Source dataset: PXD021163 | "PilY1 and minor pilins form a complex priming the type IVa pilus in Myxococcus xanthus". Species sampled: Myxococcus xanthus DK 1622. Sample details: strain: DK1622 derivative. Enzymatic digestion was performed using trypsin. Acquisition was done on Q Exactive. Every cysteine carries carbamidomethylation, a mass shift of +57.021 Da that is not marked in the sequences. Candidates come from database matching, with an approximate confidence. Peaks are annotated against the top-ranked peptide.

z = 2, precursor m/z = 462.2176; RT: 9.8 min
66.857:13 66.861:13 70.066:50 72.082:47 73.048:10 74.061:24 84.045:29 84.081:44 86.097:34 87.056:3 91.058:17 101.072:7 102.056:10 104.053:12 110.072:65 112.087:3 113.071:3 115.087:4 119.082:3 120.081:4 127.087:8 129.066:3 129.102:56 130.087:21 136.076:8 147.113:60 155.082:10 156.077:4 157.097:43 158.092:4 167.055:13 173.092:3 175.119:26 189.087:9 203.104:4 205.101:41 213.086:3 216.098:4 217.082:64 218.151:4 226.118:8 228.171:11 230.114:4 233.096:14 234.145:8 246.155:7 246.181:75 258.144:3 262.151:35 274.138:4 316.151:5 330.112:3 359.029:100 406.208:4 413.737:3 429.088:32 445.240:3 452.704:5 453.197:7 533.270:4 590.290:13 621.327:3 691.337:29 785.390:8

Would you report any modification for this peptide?
No, none to report.

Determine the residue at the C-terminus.
R, arginine.

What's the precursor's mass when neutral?
922.421 Da, which is the difference m/z − 1.00728 multiplied by 2.

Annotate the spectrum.
175.119 (y1); 262.151 (y2); 533.270 (y5); 590.290 (y6); 691.337 (y7); 233.096 (b2); 158.092 (y1-17); 230.114 (y4-17^2); 74.061 (a1); 205.101 (a2); 216.098 (int TGG); 72.082 (Imm-V); 104.053 (Imm-M); 112.087 (Imm-R-17)

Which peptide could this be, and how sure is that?
TMTGGVDSR
Match confidence: 99%

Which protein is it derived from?
Transcription termination factor Rho (rho, Q1D9H4), residues 434 to 442.

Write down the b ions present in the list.
b2.